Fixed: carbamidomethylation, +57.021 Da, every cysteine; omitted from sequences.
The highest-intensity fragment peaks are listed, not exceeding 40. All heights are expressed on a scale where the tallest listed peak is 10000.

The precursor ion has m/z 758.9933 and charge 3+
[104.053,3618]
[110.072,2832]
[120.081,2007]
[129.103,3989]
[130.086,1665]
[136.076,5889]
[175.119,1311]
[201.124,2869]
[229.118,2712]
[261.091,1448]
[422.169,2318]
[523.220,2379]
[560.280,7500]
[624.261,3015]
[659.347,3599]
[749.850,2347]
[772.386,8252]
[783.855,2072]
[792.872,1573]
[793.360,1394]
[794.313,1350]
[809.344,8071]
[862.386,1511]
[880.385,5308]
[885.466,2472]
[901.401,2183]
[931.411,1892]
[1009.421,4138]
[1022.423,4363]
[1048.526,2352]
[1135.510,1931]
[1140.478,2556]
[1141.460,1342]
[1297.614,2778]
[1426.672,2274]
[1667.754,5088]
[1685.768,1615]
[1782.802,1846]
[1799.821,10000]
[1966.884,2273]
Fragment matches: {"y3 +CDK": 422.169, "y4 +T": 523.220, "y5 +T": 624.261, "y7 +GQ": 809.344, "y8 +A": 880.385, "y9 +E": 1009.421, "y10 +M": 1140.478, "b2 +VE": 229.118, "b7": 862.386, "b8 +C": 1022.423, "b9 +I": 1135.510, "y1-H2O": 129.103, "y1-NH3": 130.086, "a2": 201.124, "imm. M": 104.053, "imm. F": 120.081}
First choice: VEFKQDDCIMEAGQTTCDK
Confidence: secure
Other contenders: nothing close
Elemental formula: C92H147N25O36S3 | Calculated mass: 2273.9603 Da | Bond coverage: 10 of 18 | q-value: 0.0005 | Taxon: Trypanosoma brucei | Order taken from the database: V1-E2, F3-D7, G13-Q14, C17-K19

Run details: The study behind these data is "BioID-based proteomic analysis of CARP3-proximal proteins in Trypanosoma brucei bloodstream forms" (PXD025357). Derived from Trypanosoma brucei. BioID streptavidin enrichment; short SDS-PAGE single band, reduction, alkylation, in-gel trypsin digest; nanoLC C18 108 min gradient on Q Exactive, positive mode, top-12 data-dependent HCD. Experimental condition: material: cells; time: bloodstream form. Cleaved with trypsin. Instrument: Q Exactive. Processing: isotope clusters collapsed and converted to charge 1; other peaks left as measured.